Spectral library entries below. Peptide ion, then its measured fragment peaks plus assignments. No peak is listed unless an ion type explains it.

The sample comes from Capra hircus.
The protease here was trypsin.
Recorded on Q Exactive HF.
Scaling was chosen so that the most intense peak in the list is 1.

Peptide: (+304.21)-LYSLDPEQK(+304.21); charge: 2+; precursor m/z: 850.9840
136.076, 0.116 imm(Y)
305.208, 0.325 cleaved tag
355.161, 0.116 int(PEQ)
390.298, 0.220 a(1)
418.294, 1.000 b(1)
451.314, 0.335 y(1)
553.361, 0.155 a(2)
562.352, 0.125 y(2)-NH3
579.379, 0.122 y(2)
581.356, 0.275 b(2)
650.374, 0.150 b(3)-H2O
668.387, 0.195 b(3)
788.440, 0.055 y(4)-NH3
805.468, 0.823 y(4)
896.499, 0.592 b(5)
Certainty: 0.98